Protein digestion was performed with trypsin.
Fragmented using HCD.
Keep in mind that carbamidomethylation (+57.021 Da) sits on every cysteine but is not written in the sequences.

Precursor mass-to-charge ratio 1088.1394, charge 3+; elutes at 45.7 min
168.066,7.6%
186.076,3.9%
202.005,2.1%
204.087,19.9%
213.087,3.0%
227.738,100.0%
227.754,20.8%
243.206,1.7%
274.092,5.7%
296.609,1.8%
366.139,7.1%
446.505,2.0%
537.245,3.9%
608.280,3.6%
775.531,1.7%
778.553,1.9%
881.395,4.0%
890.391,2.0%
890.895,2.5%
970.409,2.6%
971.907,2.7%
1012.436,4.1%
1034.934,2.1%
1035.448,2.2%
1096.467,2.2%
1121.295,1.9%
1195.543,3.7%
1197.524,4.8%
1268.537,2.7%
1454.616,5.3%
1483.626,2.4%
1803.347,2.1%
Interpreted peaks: y(4) (537.25); y(5) +A (608.28); y(7) +CL (881.40); y(8) +M (1012.44); y(10) +NA (1197.52); y(11) +A (1268.54); y(13) +GE (1454.62); y(16)++ +PDI (890.39); y(17)++ +C (970.41); b(9) (1096.47); b(10) +V (1195.54); b(12) +QC (1483.63); y(16)++ isotope (890.90)
Peptide call: QFASWFEEAVQCPDIGEANAMCLATCTR
Confidence in the match: probable, 90%
Other possibilities: none
Precursor error: -0.7 ppm
Backbone bonds with an ion: 11 of 27
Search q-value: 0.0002